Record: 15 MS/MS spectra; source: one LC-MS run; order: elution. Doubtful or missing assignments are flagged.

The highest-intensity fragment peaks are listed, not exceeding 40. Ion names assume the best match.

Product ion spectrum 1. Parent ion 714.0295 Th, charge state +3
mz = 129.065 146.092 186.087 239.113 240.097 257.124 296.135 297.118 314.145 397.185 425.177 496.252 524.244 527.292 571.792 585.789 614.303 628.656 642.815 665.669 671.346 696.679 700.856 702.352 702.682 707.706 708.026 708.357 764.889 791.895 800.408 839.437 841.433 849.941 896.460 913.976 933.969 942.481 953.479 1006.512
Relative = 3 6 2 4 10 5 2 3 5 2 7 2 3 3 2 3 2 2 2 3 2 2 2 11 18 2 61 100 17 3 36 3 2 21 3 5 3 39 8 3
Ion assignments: 129.065 int. AG, 186.087 int. QG, 239.113 b2-H2O, 240.097 b2-NH3, 257.124 b2, 296.135 b3-H2O, 297.118 b3-NH3, 314.145 b3, 425.177 b4-NH3, 524.244 b5-NH3, 527.292 y5, 585.789 b12-NH3^2, 614.303 b13-NH3^2, 628.656 y20^3, 642.815 b14-NH3^2, 671.346 y21^3, 700.856 y14^2, 708.026 p-H2O^3, 708.357 p-NH3^3, 764.889 y16^2, 791.895 y17-NH3^2, 800.408 y17^2, 839.437 y8, 841.433 y18-NH3^2, 849.941 y18^2, 913.976 y19^2, 933.969 y20-NH3^2, 942.481 y20^2, 1006.512 y21^2
Peptide matches:
- QQGQVAGARGPHGGPSQPTGPR, 0.99

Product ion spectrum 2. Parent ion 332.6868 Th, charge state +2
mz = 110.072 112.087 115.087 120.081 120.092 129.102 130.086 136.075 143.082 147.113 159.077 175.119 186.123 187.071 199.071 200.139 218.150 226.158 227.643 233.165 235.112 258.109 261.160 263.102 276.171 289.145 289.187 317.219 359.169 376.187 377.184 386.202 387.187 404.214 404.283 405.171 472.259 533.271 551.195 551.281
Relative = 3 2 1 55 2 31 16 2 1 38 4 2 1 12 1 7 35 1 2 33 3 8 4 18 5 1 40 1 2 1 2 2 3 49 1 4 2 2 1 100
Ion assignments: none made
Peptide matches: not identified

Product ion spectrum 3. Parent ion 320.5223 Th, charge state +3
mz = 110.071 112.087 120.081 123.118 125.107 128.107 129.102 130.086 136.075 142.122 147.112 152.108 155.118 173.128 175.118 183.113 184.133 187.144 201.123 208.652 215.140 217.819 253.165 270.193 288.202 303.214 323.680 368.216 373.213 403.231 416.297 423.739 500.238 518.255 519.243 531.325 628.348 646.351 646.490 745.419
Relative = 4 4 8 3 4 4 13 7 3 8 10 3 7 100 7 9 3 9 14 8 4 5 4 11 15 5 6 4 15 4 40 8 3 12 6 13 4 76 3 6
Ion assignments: 112.087 imm. R-NH3, 129.102 y1-H2O, 130.086 y1-NH3, 147.112 y1, 152.108 y2^2, 173.128 int. TV-CO, 183.113 int. TV-H2O, 187.144 a2, 201.123 int. TV, 208.652 y3^2, 215.140 b2, 270.193 int. IR, 303.214 y2, 323.680 y5^2, 373.213 y6^2, 416.297 y3, 423.739 y7^2, 531.325 y4, 628.348 y5-H2O, 646.351 y5, 745.419 y6
Peptide matches:
- LTVDDIRK, 0.99

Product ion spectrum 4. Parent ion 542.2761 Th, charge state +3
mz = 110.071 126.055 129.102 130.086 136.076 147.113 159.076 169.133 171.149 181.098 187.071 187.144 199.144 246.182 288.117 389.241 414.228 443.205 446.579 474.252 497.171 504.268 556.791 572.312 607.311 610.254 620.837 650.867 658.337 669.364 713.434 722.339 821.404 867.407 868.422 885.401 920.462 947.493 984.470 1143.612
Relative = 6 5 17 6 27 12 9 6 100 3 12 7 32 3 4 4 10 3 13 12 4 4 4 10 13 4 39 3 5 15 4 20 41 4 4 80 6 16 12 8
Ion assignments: none made
Peptide matches: no confident match
Part of the spectrum fits: VVYDAM[Oxidation]IEK, 2+, precursor 542.27. Ions: 147.113 y1, 199.144 b2, 389.241 y3, 607.311 y5, 722.339 y6, 885.401 y7, 984.470 y8

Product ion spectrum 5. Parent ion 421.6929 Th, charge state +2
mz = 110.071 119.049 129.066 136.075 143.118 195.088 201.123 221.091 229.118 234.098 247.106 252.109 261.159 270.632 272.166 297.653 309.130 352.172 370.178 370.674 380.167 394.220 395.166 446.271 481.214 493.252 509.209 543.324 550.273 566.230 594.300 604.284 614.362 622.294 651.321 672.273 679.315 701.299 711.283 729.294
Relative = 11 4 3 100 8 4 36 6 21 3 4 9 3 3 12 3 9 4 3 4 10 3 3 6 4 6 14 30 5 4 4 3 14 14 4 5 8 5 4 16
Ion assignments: 136.075 imm. Y, 221.091 b2, 493.252 y4, 604.284 y5-H2O, 622.294 y5, 679.315 y6
Peptide matches:
- YGENFGR, 0.50
- another sequence or form, 0.50

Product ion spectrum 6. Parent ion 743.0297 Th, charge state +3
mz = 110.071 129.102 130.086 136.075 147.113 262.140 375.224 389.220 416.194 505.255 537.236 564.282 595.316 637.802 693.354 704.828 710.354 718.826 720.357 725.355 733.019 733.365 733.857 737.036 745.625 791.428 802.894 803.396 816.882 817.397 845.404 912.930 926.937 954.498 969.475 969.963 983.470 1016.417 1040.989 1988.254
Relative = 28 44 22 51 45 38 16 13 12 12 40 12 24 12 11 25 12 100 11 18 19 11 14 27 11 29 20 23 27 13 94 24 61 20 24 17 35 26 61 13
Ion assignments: 129.102 y1-H2O, 130.086 y1-NH3, 136.075 imm. Y, 147.113 y1, 262.140 y2, 375.224 y3, 416.194 b4, 537.236 b11^2, 595.316 y5, 718.826 b14^2, 737.036 p-H2O^3, 791.428 y7, 816.882 b16^2, 845.404 b17^2, 926.937 b18^2, 954.498 y8, 983.470 b19^2, 1040.989 b20^2
Peptide matches:
- GRSDRGSGQGDSLYPVGYLDK, 0.90

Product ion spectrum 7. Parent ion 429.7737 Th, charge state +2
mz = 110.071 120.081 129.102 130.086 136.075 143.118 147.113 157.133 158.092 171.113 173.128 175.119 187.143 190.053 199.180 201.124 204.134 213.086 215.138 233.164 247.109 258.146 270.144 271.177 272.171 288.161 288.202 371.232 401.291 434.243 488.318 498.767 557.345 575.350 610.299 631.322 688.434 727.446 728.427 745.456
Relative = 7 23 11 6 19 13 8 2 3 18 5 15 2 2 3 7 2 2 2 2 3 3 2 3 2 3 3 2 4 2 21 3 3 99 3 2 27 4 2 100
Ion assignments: 143.118 a2, 158.092 y1-NH3, 171.113 b2, 173.128 int. IS-CO, 175.119 y1, 201.124 int. IS, 258.146 int. GIS, 271.177 y2-NH3, 288.202 y2, 371.232 b4, 401.291 y3, 488.318 y4, 557.345 y5-H2O, 575.350 y5, 688.434 y6, 727.446 y7-H2O, 728.427 y7-NH3, 745.456 y7
Peptide matches:
- LGISSLIR, 0.98

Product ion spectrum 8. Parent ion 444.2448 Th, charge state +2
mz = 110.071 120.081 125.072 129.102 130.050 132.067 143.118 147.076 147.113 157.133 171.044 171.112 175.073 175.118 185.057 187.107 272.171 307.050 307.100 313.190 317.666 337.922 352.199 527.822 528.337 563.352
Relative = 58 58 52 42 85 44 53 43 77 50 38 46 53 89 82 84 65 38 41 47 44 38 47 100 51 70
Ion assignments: none made
Peptide matches: not identified

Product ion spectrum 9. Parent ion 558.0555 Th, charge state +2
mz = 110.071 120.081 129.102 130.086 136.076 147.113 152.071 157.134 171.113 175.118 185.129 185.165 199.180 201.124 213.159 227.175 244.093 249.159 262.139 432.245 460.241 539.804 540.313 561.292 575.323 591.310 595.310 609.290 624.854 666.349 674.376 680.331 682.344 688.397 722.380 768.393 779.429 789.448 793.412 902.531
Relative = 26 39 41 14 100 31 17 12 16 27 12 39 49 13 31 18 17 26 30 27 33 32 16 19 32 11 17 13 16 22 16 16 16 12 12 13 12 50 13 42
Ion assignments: none made
Peptide matches: no peptide assigned

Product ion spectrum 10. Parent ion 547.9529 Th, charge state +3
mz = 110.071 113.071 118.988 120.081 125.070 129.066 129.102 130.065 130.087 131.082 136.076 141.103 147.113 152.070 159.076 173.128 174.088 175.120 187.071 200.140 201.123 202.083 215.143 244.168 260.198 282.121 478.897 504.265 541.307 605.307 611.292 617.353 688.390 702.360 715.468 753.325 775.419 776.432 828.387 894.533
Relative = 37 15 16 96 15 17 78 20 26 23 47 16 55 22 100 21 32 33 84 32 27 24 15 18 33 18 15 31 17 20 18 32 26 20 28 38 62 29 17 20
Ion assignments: none made
Peptide matches: unidentified

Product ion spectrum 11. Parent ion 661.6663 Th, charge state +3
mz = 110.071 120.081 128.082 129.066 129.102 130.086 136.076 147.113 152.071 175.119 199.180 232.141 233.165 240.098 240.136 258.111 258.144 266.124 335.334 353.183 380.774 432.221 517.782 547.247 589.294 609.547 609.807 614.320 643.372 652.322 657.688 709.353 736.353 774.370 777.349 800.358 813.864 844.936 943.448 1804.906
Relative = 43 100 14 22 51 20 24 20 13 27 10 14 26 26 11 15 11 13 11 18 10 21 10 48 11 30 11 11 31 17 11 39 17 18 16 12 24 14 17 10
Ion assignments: none made
Peptide matches: not identified

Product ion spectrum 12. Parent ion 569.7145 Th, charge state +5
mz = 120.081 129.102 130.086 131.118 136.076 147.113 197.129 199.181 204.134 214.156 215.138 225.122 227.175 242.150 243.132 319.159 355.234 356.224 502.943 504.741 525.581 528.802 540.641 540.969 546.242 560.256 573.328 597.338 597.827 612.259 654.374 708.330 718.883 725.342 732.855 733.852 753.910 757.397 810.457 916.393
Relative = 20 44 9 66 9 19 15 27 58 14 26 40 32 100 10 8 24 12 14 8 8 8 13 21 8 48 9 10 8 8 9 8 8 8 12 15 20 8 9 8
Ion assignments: none made
Peptide matches: no peptide assigned

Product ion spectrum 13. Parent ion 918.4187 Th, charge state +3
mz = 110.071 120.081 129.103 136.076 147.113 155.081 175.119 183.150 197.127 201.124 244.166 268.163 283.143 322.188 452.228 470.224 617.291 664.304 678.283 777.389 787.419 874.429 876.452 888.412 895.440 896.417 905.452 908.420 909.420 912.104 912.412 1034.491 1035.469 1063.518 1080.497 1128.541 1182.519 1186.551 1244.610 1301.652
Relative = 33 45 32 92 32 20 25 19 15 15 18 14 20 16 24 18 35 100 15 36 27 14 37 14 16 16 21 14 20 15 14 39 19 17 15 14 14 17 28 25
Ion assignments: none made
Peptide matches: not identified

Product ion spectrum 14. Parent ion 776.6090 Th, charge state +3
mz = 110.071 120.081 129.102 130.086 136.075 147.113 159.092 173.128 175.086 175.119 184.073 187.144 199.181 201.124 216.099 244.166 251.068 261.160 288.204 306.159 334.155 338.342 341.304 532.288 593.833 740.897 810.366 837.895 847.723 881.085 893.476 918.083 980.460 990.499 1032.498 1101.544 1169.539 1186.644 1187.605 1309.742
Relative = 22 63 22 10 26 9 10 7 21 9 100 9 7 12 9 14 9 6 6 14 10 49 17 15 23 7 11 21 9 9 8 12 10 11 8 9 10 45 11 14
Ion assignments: none made
Peptide matches: unknown

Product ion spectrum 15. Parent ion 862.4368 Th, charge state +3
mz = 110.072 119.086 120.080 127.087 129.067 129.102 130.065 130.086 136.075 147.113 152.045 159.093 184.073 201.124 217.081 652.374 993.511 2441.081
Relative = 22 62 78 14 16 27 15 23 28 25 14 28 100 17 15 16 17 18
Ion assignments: none made
Peptide matches: unassigned

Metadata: Species listed for the study: Homo sapiens and Mus musculus. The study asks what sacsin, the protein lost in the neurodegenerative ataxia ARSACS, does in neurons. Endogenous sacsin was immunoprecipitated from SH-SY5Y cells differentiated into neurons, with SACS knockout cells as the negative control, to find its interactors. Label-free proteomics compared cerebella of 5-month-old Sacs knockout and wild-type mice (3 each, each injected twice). Sample details: strain: C57BL/6; material: cerebellum; genotype: wild type; extract: whole tissue lysate (8 M urea); method: Orbitrap Exploris 480. Digested with trypsin. Fragmentation type: HCD.